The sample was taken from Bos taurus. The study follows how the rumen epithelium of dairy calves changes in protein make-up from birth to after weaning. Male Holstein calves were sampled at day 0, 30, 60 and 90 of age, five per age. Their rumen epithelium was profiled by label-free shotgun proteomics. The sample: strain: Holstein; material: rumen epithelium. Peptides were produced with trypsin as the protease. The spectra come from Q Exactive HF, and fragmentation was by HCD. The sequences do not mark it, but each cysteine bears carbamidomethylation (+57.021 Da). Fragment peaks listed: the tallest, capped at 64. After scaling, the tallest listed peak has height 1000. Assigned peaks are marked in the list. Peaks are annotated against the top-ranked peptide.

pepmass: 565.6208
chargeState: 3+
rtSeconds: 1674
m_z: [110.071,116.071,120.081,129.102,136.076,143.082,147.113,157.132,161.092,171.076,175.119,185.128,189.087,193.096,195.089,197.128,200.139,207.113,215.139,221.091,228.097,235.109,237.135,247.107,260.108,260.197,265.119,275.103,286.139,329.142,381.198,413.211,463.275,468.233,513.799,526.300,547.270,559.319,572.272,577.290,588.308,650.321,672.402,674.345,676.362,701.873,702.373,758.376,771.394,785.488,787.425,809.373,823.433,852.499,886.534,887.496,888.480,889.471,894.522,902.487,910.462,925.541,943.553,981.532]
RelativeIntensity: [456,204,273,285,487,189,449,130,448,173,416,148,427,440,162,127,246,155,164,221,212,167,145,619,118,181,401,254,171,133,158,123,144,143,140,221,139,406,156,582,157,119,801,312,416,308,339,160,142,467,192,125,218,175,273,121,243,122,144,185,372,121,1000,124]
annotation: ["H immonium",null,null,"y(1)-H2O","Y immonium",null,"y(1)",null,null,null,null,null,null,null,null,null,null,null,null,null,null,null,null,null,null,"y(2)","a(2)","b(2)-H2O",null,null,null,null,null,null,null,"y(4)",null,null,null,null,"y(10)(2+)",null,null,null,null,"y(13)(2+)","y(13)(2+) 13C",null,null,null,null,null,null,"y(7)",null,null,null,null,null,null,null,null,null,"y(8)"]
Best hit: EYGGLGHEVQVEHIK
Conf.: very likely
Chemical formula: C75H115N21O24 | Theoretical neutral mass: 1693.8424 Da | Precursor mass error: -1.1 ppm | Intensity explained: 23% | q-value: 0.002 | Taxon: Bos taurus | Order taken from the database: E1-Y2, G3-L5, G6-H7, V9-V11, E12-H13